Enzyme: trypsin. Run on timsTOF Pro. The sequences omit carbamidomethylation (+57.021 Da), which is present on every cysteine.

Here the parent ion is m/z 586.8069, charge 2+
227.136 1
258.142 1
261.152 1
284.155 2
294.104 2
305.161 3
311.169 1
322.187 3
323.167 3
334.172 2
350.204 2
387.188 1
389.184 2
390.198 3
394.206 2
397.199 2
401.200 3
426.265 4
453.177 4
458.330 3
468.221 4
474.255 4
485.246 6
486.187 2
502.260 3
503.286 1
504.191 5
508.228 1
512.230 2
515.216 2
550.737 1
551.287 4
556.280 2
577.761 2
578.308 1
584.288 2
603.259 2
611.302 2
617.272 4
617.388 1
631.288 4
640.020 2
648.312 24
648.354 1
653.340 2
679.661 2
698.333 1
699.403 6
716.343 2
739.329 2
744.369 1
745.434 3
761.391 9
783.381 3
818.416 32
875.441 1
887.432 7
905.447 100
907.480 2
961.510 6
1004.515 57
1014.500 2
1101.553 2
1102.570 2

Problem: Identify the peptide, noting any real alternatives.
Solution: APVSGIYYFR, very strong, 99%

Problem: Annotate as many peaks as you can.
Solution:
| m/z | ion |
|---|---|
| 258.14 | int(SGI) |
| 305.16 | y2-NH3 |
| 322.19 | y2 |
| 334.17 | int(GIY) |
| 394.21 | b5-H2O |
| 401.20 | y6-NH3 2+ |
| 468.22 | y3-NH3 |
| 485.25 | y3 |
| 551.29 | y9 2+ |
| 631.29 | y4-NH3 |
| 648.31 | y4 |
| 744.37 | y5-NH3 |
| 761.39 | y5 |
| 818.42 | y6 |
| 887.43 | y7-H2O |
| 905.45 | y7 |
| 1004.52 | y8 |
| 1101.55 | y9 |

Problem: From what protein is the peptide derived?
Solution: Uncharacterized protein (A0A8C7TKB0, Oncorhynchus mykiss), residues 119 to 128 (shared; other genes: 2).

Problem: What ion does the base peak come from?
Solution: The signal at m/z 905.447 corresponds to y7, namely the last 7 residues (SGIYYFR), charge 1+.

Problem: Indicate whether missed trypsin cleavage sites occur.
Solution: Zero missed sites.

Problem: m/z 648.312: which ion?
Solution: The peak at m/z 648.312 comes from y4, that is, the last 4 residues (YYFR), charge 1+.